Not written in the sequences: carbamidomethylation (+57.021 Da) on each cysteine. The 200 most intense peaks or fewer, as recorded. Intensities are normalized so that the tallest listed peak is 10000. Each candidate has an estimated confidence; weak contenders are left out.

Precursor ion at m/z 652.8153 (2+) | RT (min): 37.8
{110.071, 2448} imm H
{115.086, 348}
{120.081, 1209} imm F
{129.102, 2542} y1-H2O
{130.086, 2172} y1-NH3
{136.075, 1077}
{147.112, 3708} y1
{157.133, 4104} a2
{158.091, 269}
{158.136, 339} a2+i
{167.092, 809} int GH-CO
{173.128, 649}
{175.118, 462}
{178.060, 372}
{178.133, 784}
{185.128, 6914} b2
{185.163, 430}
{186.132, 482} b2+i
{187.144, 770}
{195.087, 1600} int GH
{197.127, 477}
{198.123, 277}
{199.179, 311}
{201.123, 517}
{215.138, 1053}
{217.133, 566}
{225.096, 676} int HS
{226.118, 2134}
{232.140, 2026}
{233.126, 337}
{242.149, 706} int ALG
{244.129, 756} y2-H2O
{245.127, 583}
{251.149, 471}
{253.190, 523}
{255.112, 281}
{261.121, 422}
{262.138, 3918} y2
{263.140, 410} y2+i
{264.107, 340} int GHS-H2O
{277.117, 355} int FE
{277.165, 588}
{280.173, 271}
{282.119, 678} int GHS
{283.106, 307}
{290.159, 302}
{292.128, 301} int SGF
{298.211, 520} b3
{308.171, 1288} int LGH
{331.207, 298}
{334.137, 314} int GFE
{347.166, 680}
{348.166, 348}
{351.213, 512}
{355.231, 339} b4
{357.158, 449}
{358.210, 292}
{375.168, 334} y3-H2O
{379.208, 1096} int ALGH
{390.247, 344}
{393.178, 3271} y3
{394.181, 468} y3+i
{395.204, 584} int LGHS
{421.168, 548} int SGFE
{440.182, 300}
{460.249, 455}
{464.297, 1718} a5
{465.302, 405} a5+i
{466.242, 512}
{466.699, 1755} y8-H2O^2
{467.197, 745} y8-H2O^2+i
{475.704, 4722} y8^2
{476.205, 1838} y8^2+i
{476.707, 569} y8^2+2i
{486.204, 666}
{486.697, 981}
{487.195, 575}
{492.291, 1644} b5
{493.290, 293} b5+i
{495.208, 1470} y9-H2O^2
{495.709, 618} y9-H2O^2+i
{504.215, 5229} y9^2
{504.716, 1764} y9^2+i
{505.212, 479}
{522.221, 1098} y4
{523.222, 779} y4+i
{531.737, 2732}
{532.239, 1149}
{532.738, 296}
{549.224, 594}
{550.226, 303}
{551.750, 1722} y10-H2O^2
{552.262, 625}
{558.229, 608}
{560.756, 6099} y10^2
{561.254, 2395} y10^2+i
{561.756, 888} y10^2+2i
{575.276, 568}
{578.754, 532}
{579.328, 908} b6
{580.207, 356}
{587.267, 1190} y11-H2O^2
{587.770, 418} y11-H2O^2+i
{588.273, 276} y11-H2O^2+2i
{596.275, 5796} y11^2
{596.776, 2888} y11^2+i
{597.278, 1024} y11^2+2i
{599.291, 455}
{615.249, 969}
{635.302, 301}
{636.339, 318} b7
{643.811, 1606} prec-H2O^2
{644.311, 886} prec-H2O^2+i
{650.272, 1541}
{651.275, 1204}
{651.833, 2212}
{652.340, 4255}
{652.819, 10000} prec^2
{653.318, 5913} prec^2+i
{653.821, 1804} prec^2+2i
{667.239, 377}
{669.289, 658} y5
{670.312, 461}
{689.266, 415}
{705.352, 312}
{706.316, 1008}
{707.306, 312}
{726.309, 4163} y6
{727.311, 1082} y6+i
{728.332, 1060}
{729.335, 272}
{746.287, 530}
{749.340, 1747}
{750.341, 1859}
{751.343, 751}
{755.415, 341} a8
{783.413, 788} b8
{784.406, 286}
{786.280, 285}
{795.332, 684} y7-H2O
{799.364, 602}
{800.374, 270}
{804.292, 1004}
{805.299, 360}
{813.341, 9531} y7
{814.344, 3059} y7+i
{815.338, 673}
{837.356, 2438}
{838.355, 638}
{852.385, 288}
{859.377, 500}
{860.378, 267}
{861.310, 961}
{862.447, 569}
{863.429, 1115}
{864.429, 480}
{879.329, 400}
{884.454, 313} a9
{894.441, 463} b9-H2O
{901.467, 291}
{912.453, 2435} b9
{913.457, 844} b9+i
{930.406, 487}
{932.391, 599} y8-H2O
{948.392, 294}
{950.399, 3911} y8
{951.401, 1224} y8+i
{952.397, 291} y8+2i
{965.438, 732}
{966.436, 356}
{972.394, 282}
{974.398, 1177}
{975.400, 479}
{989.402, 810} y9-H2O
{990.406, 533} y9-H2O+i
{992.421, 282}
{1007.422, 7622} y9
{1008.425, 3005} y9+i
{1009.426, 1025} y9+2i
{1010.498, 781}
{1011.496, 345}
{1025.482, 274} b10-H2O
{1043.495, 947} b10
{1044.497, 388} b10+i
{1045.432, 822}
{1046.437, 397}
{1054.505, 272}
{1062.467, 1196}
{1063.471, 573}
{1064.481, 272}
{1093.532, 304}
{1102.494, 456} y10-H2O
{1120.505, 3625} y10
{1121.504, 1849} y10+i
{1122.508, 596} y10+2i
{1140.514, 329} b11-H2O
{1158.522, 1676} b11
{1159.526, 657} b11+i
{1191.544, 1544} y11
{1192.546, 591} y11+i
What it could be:
#1 IALGHSGFEMDK	firm
Mods: none
Formula: C57H89N15O18S
Calculated mass: 1303.6231 Da
Precursor mass error: -5.4 ppm
Explained intensity: 70%
Protein: 5'-nucleotidase (NT5E, P21589)
Taxon: Homo sapiens
Neutral mass: 1303.616 Da
Order not shown by the fragments: none

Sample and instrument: The sample originates from Homo sapiens. MS/MS fragmentation: HCD.